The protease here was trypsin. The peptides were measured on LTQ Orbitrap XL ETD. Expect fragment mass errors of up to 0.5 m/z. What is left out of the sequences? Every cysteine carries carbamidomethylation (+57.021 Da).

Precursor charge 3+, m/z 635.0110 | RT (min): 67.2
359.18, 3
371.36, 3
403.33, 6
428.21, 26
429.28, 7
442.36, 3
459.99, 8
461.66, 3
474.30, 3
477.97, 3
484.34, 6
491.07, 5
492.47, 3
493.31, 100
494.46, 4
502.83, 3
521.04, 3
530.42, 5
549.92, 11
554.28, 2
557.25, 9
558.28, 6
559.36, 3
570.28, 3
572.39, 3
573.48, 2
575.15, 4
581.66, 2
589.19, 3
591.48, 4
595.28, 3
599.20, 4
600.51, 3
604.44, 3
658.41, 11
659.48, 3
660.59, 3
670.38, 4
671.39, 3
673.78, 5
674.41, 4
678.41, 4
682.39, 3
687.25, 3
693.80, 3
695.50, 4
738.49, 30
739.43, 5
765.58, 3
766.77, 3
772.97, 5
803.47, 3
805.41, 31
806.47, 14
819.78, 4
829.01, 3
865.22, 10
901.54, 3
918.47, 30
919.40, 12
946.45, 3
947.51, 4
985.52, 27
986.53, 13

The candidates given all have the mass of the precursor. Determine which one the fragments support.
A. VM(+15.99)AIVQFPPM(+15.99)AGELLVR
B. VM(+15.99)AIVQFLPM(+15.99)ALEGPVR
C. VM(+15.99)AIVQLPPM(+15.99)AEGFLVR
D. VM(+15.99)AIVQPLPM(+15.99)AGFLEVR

B; VM(+15.99)AIVQFLPM(+15.99)ALEGPVR. Totals of matched b and y ions: 6 for A, 13 for B, 5 for C and 6 for D.

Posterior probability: 0.99
Fragment matches:
y9++	493.31
b7	805.41
b13++	738.49
b8	918.47
y9	985.52
y4	428.21
b7 iso1	806.47
y9 iso1	986.53
b8 iso1	919.40
b6	658.41
y10++	549.92
b16++	865.22
y5	557.25
y4 iso1	429.28
y6	670.38
b6 iso1	659.48
y6 iso1	671.39